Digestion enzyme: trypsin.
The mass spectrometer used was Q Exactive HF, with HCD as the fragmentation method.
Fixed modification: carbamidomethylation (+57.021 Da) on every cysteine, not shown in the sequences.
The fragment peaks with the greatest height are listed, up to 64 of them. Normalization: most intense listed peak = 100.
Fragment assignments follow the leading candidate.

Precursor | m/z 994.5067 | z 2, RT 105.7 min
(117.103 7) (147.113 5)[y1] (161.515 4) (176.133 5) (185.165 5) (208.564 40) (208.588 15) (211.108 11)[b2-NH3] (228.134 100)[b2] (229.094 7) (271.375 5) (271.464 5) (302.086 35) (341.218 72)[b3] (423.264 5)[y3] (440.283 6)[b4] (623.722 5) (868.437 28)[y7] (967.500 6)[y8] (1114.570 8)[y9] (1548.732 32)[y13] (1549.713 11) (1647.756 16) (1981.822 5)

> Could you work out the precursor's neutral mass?
Multiplying (m/z − 1.00728) by 2 gives a neutral mass of 1986.999 Da.

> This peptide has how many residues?
17 amino acid residues.

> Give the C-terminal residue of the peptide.
K (lysine).

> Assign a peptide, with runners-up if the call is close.
  VQLVGDDFFVTNTEYLK, probability 99%

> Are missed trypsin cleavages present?
No site was missed.

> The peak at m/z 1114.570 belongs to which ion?
The identity of the m/z 1114.570 peak is y9: the last 9 residues (FVTNTEYLK), charge 1+.